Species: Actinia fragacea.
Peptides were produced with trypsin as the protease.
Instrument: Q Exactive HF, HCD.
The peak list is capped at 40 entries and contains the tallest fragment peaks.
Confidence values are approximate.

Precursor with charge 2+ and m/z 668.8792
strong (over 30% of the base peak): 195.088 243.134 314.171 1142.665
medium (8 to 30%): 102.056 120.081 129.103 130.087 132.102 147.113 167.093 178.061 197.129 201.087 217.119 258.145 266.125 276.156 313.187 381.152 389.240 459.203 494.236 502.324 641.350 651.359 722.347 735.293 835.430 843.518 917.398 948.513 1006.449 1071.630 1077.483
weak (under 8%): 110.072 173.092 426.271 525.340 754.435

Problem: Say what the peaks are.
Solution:
imm. E 102.056
imm. H 110.072
y1-H2O 129.103
y1-NH3 130.087
y1 147.113
a2 167.093
b2 195.088
int. EL 243.134
y2-H2O 258.145
b3 266.125
y2 276.156
b4 381.152
y3 389.240
b5 494.236
y4 502.324
b7 722.347
b8 835.430
y7 843.518
b9 948.513
y9 1071.630
y10 1142.665

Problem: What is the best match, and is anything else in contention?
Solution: GHADIVELLLEK (99%)

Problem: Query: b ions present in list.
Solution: b2, b3, b4, b5, b7, b8 and b9.

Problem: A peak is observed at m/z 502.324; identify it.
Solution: m/z 502.324 corresponds to y4, i.e. the last 4 residues (LLEK), charge 1+.

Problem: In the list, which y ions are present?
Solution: y1, y2, y3, y4, y7, y9 and y10.